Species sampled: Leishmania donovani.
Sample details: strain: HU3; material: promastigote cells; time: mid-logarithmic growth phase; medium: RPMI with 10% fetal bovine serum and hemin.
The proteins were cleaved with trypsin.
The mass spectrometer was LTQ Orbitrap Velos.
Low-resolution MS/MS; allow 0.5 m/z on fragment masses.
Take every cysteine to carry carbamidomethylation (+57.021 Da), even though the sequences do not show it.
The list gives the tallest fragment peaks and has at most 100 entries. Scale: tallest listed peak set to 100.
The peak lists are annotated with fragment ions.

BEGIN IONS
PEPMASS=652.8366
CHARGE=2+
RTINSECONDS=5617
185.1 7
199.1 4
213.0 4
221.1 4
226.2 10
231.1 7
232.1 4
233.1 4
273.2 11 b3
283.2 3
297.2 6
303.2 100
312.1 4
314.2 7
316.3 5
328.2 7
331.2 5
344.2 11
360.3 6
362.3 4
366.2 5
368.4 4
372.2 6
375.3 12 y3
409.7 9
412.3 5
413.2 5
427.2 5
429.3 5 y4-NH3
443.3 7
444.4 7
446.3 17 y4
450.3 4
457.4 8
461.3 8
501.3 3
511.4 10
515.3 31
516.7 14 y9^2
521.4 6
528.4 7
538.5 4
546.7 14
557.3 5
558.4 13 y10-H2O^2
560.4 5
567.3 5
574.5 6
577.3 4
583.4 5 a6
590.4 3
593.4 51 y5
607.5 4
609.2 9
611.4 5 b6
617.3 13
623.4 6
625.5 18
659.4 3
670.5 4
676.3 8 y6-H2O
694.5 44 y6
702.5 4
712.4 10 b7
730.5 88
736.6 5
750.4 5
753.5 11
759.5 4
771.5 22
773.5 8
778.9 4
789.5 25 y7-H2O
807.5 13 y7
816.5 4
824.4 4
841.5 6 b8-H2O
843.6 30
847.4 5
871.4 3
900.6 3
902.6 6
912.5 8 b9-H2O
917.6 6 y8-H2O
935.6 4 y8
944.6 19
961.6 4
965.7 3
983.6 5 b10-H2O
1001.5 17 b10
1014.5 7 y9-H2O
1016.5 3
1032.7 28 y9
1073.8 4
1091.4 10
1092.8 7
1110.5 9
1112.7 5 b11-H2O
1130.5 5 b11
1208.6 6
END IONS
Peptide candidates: {"GNTPQLTFAAER": "very strong, 99%"}
Modified residues: none
Mass error: +5.0 ppm
Share of listed intensity explained: 32%
Measured neutral mass: 1303.659 Da
Residues whose order the peaks leave open: G1-T3